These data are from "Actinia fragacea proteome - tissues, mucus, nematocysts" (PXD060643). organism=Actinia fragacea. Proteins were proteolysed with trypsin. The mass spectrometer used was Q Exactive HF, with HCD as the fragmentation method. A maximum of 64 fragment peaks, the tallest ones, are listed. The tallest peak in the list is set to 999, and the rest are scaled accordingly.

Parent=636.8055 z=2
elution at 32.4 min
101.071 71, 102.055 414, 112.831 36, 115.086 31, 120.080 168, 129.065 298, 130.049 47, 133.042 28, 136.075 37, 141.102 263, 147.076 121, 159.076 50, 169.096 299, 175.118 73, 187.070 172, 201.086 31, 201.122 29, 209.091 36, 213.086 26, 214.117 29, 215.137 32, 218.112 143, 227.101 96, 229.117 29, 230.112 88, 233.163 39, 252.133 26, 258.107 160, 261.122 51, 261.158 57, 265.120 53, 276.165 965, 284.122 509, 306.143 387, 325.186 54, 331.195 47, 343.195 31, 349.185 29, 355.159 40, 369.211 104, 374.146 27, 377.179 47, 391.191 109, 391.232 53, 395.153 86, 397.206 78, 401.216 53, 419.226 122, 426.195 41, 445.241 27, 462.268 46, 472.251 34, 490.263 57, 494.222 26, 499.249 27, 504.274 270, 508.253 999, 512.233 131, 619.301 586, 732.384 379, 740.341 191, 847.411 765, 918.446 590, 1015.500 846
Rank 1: AGEPADIDIDTR
Assignment confidence: 0.99
PTMs: none; Chemical formula: C52H85N15O22; Error: -2.3 ppm; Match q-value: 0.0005; Order not fixed by the main ion series: A1-G2
What each peak is:
101.071 71 = a2, 102.055 414 = imm(E), 112.831 36 = ?, 115.086 31 = ?, 120.080 168 = ?, 129.065 298 = b2, 130.049 47 = ?, 133.042 28 = ?, 136.075 37 = ?, 141.102 263 = internal PA-CO, 147.076 121 = ?, 159.076 50 = internal GE-CO, 169.096 299 = internal PA, 175.118 73 = y1, 187.070 172 = internal GE, 201.086 31 = ?, 201.122 29 = internal DI-CO, 209.091 36 = internal EP-H2O, 213.086 26 = ?, 214.117 29 = ?, 215.137 32 = ?, 218.112 143 = ?, 227.101 96 = internal EP, 229.117 29 = internal DI, 230.112 88 = a3, 233.163 39 = ?, 252.133 26 = ?, 258.107 160 = b3, 261.122 51 = ?, 261.158 57 = ?, 265.120 53 = ?, 276.165 965 = y2, 284.122 509 = internal GEP, 306.143 387 = ?, 325.186 54 = ?, 331.195 47 = ?, 343.195 31 = ?, 349.185 29 = ?, 355.159 40 = b4, 369.211 104 = ?, 374.146 27 = ?, 377.179 47 = ?, 391.191 109 = y3, 391.232 53 = ?, 395.153 86 = ?, 397.206 78 = internal PADI, 401.216 53 = ?, 419.226 122 = ?, 426.195 41 = b5, 445.241 27 = ?, 462.268 46 = ?, 472.251 34 = ?, 490.263 57 = ?, 494.222 26 = ?, 499.249 27 = y9-H2O^2+, 504.274 270 = y4, 508.253 999 = y9^2+, 512.233 131 = internal PADID, 619.301 586 = y5, 732.384 379 = y6, 740.341 191 = ?, 847.411 765 = y7, 918.446 590 = y8, 1015.500 846 = y9